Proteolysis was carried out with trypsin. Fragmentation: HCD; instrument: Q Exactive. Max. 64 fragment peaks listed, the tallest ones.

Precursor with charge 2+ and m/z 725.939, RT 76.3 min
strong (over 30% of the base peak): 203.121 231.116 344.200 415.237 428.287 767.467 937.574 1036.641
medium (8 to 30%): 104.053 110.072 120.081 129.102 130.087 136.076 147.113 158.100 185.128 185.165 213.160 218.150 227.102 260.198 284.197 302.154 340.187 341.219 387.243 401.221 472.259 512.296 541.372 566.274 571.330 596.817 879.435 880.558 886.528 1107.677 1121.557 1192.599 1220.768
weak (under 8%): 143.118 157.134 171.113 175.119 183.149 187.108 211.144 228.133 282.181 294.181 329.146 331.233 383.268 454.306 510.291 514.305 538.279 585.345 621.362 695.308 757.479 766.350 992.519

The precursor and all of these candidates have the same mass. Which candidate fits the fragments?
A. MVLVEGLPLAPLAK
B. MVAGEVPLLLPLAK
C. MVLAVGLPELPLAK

C, MVLAVGLPELPLAK.

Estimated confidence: 99%
Identified fragments: 104.053 is imm. M; 129.102 is y1-H2O; 130.087 is y1-NH3; 143.118 is internal AV-CO; 147.113 is y1; 157.134 is internal LA-CO; 171.113 is internal AV; 183.149 is internal LP-CO; 185.128 is internal LA; 185.165 is internal VL-CO; 203.121 is a2; 211.144 is internal LP; 213.160 is internal VL; 218.150 is y2; 227.102 is internal PE; 228.133 is internal AVG; 231.116 is b2; 282.181 is internal PLA; 284.197 is internal VLA; 331.233 is y3; 340.187 is internal LPE; 341.219 is internal LAVG; 344.200 is b3; 383.268 is internal VLAV; 387.243 is a4; 415.237 is b4; 428.287 is y4; 514.305 is b5; 541.372 is y5; 571.330 is b6; 621.362 is internal PELPLA; 767.467 is y7; 880.558 is y8; 937.574 is y9; 1036.641 is y10; 1107.677 is y11; 1220.768 is y12